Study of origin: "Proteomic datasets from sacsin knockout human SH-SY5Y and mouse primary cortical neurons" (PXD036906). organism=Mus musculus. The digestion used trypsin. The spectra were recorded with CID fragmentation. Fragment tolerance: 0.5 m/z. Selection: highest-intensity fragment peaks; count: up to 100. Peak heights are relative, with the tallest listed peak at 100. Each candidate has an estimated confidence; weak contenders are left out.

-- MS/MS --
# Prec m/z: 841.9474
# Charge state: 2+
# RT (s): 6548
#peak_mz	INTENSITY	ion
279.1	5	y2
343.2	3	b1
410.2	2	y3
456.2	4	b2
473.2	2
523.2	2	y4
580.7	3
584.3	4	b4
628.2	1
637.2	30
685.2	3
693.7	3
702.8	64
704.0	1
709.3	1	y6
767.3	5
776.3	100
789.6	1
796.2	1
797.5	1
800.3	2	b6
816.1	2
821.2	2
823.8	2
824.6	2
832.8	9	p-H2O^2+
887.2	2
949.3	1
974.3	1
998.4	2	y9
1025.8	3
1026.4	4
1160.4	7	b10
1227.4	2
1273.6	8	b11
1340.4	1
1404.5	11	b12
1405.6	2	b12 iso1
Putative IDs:
1) (tmt)-IIGATDSSGELMFL [firm, 99%]
Mass error: +0.2 ppm
Backbone bonds with an ion: 9 of 13
Observed mass: 1681.880 Da
Termini: one end was not made by the enzyme
Stretches of unproven order: G3-A4, G9-E10, F13-L14